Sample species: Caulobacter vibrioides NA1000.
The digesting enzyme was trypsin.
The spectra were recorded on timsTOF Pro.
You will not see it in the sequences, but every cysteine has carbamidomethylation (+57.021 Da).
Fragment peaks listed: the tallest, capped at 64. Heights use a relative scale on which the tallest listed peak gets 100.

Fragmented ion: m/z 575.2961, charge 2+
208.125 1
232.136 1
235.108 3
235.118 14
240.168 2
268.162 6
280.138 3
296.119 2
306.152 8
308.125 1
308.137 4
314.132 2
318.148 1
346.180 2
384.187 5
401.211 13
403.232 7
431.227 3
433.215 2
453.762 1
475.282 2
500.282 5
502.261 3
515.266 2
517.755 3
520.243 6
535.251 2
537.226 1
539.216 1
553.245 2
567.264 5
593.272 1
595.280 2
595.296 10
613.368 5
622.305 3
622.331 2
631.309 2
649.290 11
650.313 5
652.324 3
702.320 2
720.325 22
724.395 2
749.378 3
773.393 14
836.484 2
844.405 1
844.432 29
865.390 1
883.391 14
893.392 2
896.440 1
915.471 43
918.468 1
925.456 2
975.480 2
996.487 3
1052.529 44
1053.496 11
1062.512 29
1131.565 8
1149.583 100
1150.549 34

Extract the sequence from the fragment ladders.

For precursor m/z 575.2961 and charge 2+: neutral mass 1148.578 Da.

y-ion ladder, read starting at the C-terminus, from H2O plus a proton (19.018):
y? 401.211: +382.193 = a stretch that the mass alone does not identify
y? 500.282: +99.071 = V
y? 613.368: +113.086 = L/I
y? 773.393: +160.025 = C(+57.02)
y? 844.432: +71.039 = A
y? 915.471: +71.039 = A
y? 1052.529: +137.058 = H
Gap from the last y ion to MH+: 97.06 = P

The b ladder begins at 1.007 (a proton) and is read from the N-terminus:
b2 235.118: +234.111 = tentatively A + Y, or F + S, or H + P, order unknown
b3 306.152: +71.034 = A
b5 537.226: +231.074 = tentatively A + C(+57.02), order unknown
b6 650.313: +113.087 = L/I
b7 749.378: +99.065 = V
b9 975.480: +226.102 = tentatively E + P, order unknown
End of the b ladder to MH+ - H2O: 156.09 = R

These steps get as far as PHAACLV<226.102>R, leaving the gaps open. Each L may be isoleucine.

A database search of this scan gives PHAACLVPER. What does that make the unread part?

226.102: PE, 226.095 by calculation
The peptide's calculated mass is 1148.576 Da.

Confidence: near certain
Matched peaks: 235.118 b2+, 280.138 internal HAA, 306.152 b3+, 384.187 y3-NH3+, 401.211 y3+, 500.282 y4+, 517.755 y9-H2O++, 537.226 b5+, 613.368 y5+, 650.313 b6+, 749.378 b7+, 773.393 y6+, 844.432 y7+, 915.471 y8+, 975.480 b9+, 1052.529 y9+, 1149.583 prec+